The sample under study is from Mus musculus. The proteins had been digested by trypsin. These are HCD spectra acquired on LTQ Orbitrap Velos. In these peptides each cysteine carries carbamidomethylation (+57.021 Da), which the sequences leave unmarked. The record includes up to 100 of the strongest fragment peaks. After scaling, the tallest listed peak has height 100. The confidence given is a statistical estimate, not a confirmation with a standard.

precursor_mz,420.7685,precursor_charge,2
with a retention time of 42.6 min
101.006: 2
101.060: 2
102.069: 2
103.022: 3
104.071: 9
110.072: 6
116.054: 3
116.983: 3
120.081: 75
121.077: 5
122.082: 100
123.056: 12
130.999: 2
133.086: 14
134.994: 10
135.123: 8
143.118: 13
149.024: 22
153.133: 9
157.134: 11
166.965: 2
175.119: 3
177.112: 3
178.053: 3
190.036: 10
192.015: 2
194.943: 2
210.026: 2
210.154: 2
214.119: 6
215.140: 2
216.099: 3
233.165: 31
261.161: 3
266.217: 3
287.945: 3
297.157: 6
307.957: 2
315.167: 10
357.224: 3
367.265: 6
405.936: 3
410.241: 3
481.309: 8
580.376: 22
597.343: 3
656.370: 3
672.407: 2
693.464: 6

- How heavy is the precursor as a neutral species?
  839.522 Da = 2 × (m/z − 1.00728).

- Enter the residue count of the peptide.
  The peptide is 7 residues long.

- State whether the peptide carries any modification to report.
  Yes. Modification(s): a heavy SILAC label on K7.

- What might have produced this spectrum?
  #1 FIVNTLK[Label:13C(6)] (prob. 0.98)

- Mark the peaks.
  120.081 → imm. F
135.123 → y1-H2O
153.133 → y1
233.165 → a2
261.161 → b2
266.217 → y2
297.157 → int VNT-H2O
315.167 → int VNT
367.265 → y3
481.309 → y4
580.376 → y5
693.464 → y6

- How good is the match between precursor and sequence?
  By calculation the m/z is 420.7679, which means an error of +1.5 ppm.